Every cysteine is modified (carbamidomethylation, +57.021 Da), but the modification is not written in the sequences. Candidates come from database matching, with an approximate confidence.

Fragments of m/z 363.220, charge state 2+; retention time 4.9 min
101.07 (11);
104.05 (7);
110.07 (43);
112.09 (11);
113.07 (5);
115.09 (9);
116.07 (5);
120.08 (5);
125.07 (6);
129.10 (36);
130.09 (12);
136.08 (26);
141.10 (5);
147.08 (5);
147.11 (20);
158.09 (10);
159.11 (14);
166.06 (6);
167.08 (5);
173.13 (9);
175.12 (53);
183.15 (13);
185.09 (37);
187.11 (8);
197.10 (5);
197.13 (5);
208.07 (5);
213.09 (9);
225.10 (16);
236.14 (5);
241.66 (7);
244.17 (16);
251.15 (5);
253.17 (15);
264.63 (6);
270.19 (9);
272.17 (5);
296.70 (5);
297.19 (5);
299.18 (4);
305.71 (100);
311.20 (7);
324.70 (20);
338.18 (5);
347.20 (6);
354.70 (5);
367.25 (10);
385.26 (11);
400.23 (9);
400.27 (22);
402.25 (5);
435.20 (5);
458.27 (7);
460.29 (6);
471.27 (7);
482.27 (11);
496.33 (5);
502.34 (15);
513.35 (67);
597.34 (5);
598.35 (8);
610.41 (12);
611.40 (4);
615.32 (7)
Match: KGPAQPK
Chance of being right: 0.85
Modified residues: none | Elemental formula: C32H56N10O9 | Calculated monoisotopic mass: 724.4232 Da | Matched intensity: 14% | Backbone bonds with an ion: 3 of 6 | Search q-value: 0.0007 | Taxon: Chlamydomonas reinhardtii | Residues whose order the peaks leave open: G2-Q5
Ions assigned: 101.07 = immonium Q, 129.10 = y1-H2O, 130.09 = y1-NH3, 147.11 = y1, 244.17 = y2, 354.70 = prec-NH3(2+), 482.27 = b5, 597.34 = y6

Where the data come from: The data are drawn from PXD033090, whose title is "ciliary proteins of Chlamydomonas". The sample under study is from Chlamydomonas reinhardtii. Sample conditions: strain: 21gr (CC-1690, mt+); genotype: wild type; material: cilia. Digestion: trypsin. The instrument was Q Exactive HF, and the fragmentation method was HCD.